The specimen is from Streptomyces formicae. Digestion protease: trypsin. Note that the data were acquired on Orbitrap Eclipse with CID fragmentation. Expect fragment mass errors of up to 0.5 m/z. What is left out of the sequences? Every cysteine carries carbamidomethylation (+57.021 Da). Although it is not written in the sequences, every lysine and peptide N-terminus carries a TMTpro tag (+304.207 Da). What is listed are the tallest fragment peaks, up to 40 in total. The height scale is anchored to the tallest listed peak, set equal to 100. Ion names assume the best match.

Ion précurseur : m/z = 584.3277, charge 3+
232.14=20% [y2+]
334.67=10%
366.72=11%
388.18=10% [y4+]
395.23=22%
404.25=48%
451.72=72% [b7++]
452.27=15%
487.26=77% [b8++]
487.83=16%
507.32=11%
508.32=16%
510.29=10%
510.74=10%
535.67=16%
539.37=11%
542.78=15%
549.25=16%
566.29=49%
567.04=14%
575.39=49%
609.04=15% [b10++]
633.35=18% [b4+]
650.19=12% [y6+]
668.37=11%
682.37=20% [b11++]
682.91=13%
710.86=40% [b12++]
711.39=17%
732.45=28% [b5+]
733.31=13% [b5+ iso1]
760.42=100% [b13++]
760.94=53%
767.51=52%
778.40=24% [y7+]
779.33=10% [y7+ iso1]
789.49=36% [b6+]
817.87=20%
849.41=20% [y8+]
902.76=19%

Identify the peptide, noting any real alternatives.
ASGLVGIAQDFGVNV, almost certain, 99%

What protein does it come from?
TerD family protein (J4032_34510, A0ABY3WTD3), residues 177 to 191 (not unique: other genes encoding it, 1).